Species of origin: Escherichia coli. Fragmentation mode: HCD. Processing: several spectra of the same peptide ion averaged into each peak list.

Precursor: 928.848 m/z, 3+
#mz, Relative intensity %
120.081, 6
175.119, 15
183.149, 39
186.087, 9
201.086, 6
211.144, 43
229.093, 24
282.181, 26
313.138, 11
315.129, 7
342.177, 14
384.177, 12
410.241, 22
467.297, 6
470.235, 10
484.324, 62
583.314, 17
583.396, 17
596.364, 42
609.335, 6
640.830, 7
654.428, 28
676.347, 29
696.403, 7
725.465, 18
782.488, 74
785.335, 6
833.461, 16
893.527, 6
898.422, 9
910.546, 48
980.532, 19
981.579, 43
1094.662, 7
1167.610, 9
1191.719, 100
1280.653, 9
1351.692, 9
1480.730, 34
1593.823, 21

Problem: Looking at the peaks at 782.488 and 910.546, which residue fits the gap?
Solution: The residue matching the gap of 128.058 is glutamine (Q), residue mass 128.059.

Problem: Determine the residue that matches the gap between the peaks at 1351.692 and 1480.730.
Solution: Difference 129.038, in line with glutamate (E) (residue mass 129.043).

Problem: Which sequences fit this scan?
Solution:
  (+43.01)-NALQLLHFWNAEIPLAQGAAVPLVR	99%

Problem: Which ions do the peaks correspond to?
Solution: 120.081 is Imm-F, 175.119 is y1, 183.149 is int(IP-CO), 186.087 is int(NA), 201.086 is int(AE), 211.144 is int(IP), 229.093 is b2, 282.181 is int(PLA), 315.129 is int(NAE), 342.177 is b3, 410.241 is int(PLAQ), 467.297 is y4-NH3, 470.235 is b4, 484.324 is y4, 583.314 is b5, 583.396 is y5, 596.364 is y12++, 640.830 is b10++, 654.428 is y6, 676.347 is b11++, 696.403 is b6, 725.465 is y7, 782.488 is y8, 833.461 is b7, 893.527 is y9-NH3, 910.546 is y9, 980.532 is b8, 981.579 is y10, 1094.662 is y11, 1191.719 is y12, 1280.653 is b10, 1351.692 is b11, 1480.730 is b12, 1593.823 is b13

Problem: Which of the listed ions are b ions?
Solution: b2, b3, b4, b5, b6, b7, b8, b10, b11, b12 and b13.

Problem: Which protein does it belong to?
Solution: Non-specific ribonucleoside hydrolase RihC (rihC, P22564), residues 48 to 72.

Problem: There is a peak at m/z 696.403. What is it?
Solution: Assignment for m/z 696.403: b6, i.e. the first 6 residues (NALQLL), charge 1+.